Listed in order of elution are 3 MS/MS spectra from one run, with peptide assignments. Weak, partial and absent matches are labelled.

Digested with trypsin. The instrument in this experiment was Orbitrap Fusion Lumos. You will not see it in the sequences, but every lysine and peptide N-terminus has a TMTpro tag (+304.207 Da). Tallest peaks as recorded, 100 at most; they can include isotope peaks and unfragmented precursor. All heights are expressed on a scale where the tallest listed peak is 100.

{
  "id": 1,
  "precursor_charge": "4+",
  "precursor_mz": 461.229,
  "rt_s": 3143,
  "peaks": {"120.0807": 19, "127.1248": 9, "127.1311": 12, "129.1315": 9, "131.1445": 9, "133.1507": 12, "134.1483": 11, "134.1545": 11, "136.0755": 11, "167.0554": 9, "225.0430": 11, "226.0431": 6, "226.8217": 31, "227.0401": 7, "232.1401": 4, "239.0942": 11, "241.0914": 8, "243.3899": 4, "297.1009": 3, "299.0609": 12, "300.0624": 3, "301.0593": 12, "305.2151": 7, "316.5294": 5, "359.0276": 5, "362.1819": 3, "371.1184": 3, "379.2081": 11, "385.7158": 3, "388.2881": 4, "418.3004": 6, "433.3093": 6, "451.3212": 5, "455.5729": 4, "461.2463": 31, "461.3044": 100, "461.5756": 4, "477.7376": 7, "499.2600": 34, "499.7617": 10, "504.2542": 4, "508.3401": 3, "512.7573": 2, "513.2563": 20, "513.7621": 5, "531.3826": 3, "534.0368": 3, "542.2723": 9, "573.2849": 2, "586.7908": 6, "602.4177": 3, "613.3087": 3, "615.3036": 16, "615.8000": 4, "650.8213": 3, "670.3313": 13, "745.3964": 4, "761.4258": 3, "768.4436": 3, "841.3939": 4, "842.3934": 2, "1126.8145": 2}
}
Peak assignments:
imm(F)	120.0807
reporter ion	127.1248
reporter ion	127.1311
reporter ion	129.1315
reporter ion	131.1445
reporter ion	133.1507
reporter ion	134.1483
reporter ion	134.1545
imm(Y)	136.0755
y2	232.1401
tag ion	305.2151
y3-NH3	362.1819
int DD(-h2o)SA	371.1184
y3	379.2081
b4++	385.7158
b6++	477.7376
b7-H2O++	504.2542
b7++	513.2563
b7++ iso1	513.7621
y4	542.2723
b8++	586.7908
y5	613.3087
b9++	615.3036
b9++ iso1	615.8000
b10++	650.8213
y6	670.3313
Peptide call: RHGDD(-h2o)SAFGAYFGR (possible); RHGDDS(-h2o)AFGAYFGR (possible)
From protein: Major outer membrane protein (Bd0427, Q6MQN4)

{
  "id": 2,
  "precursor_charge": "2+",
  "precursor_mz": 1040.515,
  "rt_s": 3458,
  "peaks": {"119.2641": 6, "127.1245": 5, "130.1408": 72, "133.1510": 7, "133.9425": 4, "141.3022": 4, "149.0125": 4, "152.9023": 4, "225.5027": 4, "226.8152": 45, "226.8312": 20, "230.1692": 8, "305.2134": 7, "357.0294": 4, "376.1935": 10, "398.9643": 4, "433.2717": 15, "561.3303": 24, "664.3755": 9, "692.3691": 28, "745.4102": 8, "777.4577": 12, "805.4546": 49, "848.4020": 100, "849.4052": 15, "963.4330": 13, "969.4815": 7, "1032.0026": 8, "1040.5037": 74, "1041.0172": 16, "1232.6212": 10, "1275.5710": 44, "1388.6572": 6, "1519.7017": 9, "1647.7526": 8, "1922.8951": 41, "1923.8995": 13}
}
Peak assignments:
reporter ion	127.1245
reporter ion	130.1408
reporter ion	133.1510
tag ion	305.2134
y3	376.1935
b1	433.2717
b2	561.3303
a3	664.3755
b3	692.3691
a4	777.4577
b4	805.4546
y8	848.4020
y8 iso1	849.4052
y9	963.4330
p-NH3++	1032.0026
b8	1232.6212
y12	1275.5710
y13	1388.6572
y14	1519.7017
y15	1647.7526
Peptide call: QQMLPNTN(deam)GGMLNSNR (probable)
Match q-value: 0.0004

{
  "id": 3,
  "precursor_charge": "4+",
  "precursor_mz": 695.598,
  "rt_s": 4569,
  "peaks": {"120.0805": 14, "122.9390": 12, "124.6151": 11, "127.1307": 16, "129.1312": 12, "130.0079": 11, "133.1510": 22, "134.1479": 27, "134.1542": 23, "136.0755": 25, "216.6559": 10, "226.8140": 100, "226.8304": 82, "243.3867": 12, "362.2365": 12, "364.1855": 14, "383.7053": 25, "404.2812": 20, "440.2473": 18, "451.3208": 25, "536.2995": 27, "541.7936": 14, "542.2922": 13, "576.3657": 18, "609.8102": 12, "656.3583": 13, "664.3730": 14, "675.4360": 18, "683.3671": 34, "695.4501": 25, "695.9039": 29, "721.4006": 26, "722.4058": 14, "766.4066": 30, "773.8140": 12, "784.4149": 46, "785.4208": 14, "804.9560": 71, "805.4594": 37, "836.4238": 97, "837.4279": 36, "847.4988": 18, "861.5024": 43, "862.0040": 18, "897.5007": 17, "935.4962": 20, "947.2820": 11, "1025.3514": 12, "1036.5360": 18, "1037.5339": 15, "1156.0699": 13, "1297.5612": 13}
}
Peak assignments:
imm(F)	120.0805
reporter ion	127.1307
reporter ion	129.1312
reporter ion	133.1510
reporter ion	134.1479
reporter ion	134.1542
b1	362.2365
b3	536.2995
y6	664.3730
b4	683.3671
y7	721.4006
y7 iso1	722.4058
b5-H2O	766.4066
b5	784.4149
b5 iso1	785.4208
y8	836.4238
y8 iso1	837.4279
b6	897.5007
y9	935.4962
y10	1036.5360
y10 iso1	1037.5339
Peptide call: GSSFTLNAGDTATDTTVN(deam)GGLFTAR (probable)
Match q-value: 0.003